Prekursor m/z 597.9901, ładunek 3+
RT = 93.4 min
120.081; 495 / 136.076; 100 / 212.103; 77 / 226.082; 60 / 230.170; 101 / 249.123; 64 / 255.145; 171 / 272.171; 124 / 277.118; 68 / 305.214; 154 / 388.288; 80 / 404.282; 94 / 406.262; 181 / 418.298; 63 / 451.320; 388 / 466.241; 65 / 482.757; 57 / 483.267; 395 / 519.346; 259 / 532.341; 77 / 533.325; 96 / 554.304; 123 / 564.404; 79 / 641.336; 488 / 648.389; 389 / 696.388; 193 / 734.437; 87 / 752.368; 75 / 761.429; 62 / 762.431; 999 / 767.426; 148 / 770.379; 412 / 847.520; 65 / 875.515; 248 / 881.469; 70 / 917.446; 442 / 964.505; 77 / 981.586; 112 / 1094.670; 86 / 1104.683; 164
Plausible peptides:
* [TMTpro]-TIENIFESAPNPR | very strong
Modifications: a TMTpro tag on the N-terminus
Chemical formula: C73[13C]7H127N19[15N]2O25
Mass error: -0.2 ppm
Intensity explained: 72%
Order taken from the database: P10-N11, P12-R13
Assigned peaks: imm F at 120.081 | int PN at 212.103 | int FE-CO at 249.123 | y2-NH3 at 255.145 | y2 at 272.171 | int FE at 277.118 | tag ion at 305.214 | b1 at 406.262 | y4-NH3 at 466.241 | y4 at 483.267 | b2 at 519.346 | y5 at 554.304 | y6 at 641.336 | b3 at 648.389 | a4 at 734.437 | y7-H2O at 752.368 | b4 at 762.431 | y7 at 770.379 | a5 at 847.520 | b5 at 875.515 | y8 at 917.446

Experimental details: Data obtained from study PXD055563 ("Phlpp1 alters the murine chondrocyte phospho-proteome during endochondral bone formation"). Sample: Mus musculus. The sample: material: chondrocytes; extract: total protein (unenriched); fraction: 04. The proteins underwent trypsin digestion. Spectra from Orbitrap Fusion Lumos.